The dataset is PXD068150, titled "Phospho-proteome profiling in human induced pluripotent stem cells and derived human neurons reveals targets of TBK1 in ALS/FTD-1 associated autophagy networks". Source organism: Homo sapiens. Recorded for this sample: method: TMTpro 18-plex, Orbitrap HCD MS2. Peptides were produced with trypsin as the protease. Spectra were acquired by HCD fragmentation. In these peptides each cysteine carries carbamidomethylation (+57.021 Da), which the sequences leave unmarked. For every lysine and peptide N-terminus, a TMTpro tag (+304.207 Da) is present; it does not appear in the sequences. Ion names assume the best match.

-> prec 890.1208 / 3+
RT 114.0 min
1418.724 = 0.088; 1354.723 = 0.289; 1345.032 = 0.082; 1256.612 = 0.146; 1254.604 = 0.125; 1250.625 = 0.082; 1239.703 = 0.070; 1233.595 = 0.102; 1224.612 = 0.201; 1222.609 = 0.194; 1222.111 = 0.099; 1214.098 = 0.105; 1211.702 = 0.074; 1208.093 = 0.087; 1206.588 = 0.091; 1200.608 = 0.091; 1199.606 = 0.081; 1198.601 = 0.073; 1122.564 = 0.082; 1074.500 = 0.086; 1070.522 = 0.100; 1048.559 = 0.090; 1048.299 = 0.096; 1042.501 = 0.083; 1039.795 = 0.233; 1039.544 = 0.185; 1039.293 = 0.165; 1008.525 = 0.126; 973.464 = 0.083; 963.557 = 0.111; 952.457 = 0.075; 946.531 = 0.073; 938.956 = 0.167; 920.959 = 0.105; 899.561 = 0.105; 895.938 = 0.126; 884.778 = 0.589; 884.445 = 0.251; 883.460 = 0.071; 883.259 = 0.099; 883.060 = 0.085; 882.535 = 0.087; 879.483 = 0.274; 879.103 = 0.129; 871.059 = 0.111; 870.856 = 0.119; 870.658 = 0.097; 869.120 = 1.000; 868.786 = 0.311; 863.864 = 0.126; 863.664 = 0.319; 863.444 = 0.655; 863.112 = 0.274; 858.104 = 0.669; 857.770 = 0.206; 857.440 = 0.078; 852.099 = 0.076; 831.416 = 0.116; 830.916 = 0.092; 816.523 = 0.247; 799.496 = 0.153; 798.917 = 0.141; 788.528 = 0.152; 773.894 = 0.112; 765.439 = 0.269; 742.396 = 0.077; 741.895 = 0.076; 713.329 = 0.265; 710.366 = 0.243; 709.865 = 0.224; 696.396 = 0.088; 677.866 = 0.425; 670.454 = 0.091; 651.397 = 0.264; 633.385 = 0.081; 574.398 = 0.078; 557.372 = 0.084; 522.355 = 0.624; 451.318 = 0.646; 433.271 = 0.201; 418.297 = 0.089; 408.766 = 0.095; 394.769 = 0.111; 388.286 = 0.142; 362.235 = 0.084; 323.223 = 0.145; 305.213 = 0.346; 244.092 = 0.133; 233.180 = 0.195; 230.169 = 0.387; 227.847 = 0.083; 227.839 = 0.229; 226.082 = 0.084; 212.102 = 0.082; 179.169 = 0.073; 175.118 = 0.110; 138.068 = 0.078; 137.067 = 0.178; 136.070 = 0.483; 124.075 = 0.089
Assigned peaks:
- intact tag, 305.21
- b4²⁺, 408.77
- b1, 418.30
- y1, 451.32
- y2, 522.36
- b2-NH3, 557.37
- b2, 574.40
- y3-H2O, 633.39
- y3, 651.40
- b3-NH3, 670.45
- b9²⁺, 709.87
- b9²⁺ M+1, 710.37
- y4, 765.44
- b10²⁺, 773.89
- a4, 788.53
- b4-NH3, 799.50
- b4, 816.52
- b11²⁺, 830.92
- b11²⁺ M+1, 831.42
- prec-CH4SO³⁺, 868.79
- y5, 879.48
- prec-NH3³⁺, 884.45
- prec-NH3³⁺ M+1, 884.78
- b5-CH4SO, 899.56
- b5-NH3, 946.53
- b13²⁺, 952.46
- b5, 963.56
- y6, 1008.53
- y7, 1122.56
- y8-NH3, 1233.60
- b8-CH4SO, 1239.70
- y8, 1250.63
- b9-CH4SO, 1354.72
- b9, 1418.72
Peptide call: LRLEM(+15.99)PNEDQNENNEAK
Probability correct: 0.99
PTMs: oxidation on M5 | Elemental formula: C98[13C]14H184N28[15N]4O40S | Calculated monoisotopic mass: 2667.3419 Da | Bond coverage: 12 of 16 | From protein: Pseudouridylate synthase RPUSD4, mitochondrial (RPUSD4, Q96CM3) | Position in protein: 356-372 | Species: Homo sapiens | Order taken from the database: L3-E4, P6-D9